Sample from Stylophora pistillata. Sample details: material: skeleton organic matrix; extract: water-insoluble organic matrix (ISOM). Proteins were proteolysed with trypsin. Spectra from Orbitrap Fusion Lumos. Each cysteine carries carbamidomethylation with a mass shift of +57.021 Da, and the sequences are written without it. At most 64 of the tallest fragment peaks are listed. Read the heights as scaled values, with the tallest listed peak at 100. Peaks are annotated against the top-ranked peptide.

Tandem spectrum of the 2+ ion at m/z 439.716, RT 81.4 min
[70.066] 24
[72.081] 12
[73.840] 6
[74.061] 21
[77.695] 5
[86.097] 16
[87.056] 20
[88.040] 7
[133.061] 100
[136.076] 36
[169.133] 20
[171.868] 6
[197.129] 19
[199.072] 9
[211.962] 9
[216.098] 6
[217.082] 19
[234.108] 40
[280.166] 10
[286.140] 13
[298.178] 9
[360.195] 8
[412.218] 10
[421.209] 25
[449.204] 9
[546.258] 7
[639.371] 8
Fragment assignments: y1 +N 133.061, y2 +T 234.108, b4 449.204, b5 +P 546.258, y2-H2O 216.098, y2-NH3 217.082, y4-H2O 412.218, a4 421.209, PV-CO internal 169.133, PV internal 197.129, PVT-H2O internal 280.166, DGL internal 286.140, PVT internal 298.178, imm P 70.066, imm V 72.081, imm T 74.061, imm L/I 86.097, imm N 87.056, imm D 88.040, imm Y 136.076
Suggested sequence: YDGLPVTN
Certainty: confident, 98%
PTMs: none | Elemental formula: C39H59N9O14 | Calculated monoisotopic mass: 877.4181 Da | Matched intensity: 89% | Cleavages seen: 4 of 7 | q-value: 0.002 | Observed mass: 877.417 Da | Termini: one end was not made by the enzyme | Residues the ladder does not order: Y1-L4